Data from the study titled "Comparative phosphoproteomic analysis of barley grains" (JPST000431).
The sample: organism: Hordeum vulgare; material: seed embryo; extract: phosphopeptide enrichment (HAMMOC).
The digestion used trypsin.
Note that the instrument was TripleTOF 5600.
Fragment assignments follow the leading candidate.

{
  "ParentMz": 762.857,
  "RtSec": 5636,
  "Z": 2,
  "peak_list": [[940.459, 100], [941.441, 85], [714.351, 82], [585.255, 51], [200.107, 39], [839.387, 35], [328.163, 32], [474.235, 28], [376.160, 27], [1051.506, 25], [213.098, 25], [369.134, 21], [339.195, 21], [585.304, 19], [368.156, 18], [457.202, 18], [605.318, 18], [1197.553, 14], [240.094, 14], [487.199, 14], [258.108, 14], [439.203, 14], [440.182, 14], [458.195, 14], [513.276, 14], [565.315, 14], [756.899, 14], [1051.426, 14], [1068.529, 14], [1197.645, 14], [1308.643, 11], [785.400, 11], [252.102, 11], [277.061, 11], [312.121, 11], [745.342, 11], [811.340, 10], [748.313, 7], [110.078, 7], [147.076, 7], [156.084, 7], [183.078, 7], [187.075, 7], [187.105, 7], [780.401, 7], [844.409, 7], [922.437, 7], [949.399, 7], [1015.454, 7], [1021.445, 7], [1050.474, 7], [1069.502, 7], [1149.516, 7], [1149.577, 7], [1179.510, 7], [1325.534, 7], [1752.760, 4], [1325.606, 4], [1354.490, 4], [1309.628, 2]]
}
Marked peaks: y2 at 213.098, y3 at 376.160, y6 at 714.351, y8 at 940.459, y9 at 1068.529, y10 at 1197.553, y11 at 1325.606, b2 at 200.107, b3 at 328.163, b4 at 457.202, b5 at 585.255, y4-NH3 at 487.199, y8-H2O at 922.437, b2-NH3 at 183.078, b4-NH3 at 440.182, internal QE at 258.108
Best candidate: AQQEQPEPIQYGH
Match confidence: 0.99
Mods: none | Elemental formula: C66H97N19O23 | Measured neutral mass: 1523.699 Da | Termini: one end was not made by the enzyme | Residues the ladder does not order: A1-Q2, P6-E7, P8-Q10, G12-H13